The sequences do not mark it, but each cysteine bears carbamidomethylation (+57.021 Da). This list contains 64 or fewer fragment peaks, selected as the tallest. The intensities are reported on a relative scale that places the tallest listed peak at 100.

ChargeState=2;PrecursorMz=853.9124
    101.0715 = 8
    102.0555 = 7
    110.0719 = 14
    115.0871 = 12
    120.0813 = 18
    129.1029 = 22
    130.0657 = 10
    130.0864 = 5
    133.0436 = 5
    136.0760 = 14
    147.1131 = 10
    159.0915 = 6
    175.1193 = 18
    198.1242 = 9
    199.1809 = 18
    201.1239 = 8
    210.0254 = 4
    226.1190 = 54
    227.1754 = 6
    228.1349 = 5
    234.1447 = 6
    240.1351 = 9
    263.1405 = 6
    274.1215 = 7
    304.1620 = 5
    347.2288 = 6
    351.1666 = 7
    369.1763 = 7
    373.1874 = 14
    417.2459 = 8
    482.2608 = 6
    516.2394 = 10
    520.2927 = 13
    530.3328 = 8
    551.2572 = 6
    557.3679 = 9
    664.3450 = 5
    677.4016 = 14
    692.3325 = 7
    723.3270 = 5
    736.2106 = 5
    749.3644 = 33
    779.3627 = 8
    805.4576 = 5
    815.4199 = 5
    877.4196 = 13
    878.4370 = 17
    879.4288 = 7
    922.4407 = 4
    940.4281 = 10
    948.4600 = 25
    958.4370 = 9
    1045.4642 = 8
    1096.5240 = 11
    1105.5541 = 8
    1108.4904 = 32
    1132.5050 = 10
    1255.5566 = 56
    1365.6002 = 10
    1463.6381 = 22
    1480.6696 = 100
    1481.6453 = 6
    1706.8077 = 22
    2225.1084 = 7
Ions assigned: y1 = 175.1193 | y4 = 520.2927 | y7 = 749.3644 | y8 = 877.4196 | y9 = 948.4600 | y10 = 1108.4904 | y11 = 1255.5566 | y13 = 1480.6696 | b2 = 227.1754 | y12-H2O = 1365.6002 | y13-NH3 = 1463.6381 | a2 = 199.1809 | int PQ-CO = 198.1242 | int PQ = 226.1190 | int PQF = 373.1874 | imm Q = 101.0715 | imm F = 120.0813 | imm C(cam) = 133.0436
Shortlist:
* IIPQFCAQGGDLTMR (confidence 90%)
Mods: only the fixed ones; Formula: C73H119N21O22S2; Theoretical neutral mass: 1705.8280 Da; Mass error: -10.4 ppm; Intensity explained: 54%; Protein: Peptidyl-prolyl cis-trans isomerase (Tb08.5H5.440, Q57UJ5); Position in protein: 91-105; Protein's organism: Trypanosoma brucei; Precursor neutral mass: 1705.810 Da

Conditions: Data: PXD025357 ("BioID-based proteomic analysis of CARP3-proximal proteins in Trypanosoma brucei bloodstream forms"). The sample was obtained from Trypanosoma brucei. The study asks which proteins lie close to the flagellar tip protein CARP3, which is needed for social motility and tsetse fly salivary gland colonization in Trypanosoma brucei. Conditions of this sample: material: cells; time: bloodstream form. The digestion used trypsin. Analysis was carried out on Q Exactive. These are deconvoluted peaks, so an ion of higher charge, the precursor included, can appear at its 1+ m/z.